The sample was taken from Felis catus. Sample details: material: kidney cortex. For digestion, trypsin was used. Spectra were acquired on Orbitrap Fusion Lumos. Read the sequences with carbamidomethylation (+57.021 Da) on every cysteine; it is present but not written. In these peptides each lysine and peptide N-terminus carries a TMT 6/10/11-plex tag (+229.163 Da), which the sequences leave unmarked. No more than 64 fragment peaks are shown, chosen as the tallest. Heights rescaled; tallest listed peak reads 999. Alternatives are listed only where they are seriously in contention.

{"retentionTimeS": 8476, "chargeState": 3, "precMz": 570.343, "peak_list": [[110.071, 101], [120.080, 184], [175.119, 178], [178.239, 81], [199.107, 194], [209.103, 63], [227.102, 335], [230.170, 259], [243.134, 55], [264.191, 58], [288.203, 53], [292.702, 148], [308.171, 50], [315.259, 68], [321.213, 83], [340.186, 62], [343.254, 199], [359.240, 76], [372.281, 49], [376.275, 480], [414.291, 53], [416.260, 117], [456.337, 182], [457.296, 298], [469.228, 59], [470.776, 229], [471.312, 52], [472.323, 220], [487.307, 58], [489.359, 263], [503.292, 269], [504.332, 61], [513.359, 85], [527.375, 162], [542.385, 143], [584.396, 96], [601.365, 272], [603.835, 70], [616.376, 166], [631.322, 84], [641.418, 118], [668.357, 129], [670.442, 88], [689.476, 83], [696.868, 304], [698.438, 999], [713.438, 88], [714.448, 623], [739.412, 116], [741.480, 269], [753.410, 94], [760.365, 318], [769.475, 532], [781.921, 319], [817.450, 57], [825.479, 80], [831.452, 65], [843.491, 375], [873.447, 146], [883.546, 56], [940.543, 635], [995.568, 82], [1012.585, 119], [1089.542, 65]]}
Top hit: LIAGGGAPEIELALR
Assignment confidence: confident, 99%
Calculated mass: 1708.0086 Da
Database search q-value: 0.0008
From protein: T-complex protein 1 subunit delta (CCT4, A0ABI7VRY6)
Residues: 510-524
Protein's organism: Felis catus
Precursor neutral mass: 1708.007 Da
Fragment assignments:
y1: 175.119
int PE-CO: 199.107
int PE: 227.102
whole tag: 230.170
int EI: 243.134
y2: 288.203
a1: 315.259
int PEI: 340.186
b1: 343.254
y3: 359.240
b2: 456.337
int PEIE: 469.228
y8 2+: 470.776
y4: 472.323
b3: 527.375
b4: 584.396
y5: 601.365
b5: 641.418
a6: 670.442
b6: 698.438
y6: 714.448
a7: 741.480
b7: 769.475
y7-H2O: 825.479
y7: 843.491
y8: 940.543
b9: 995.568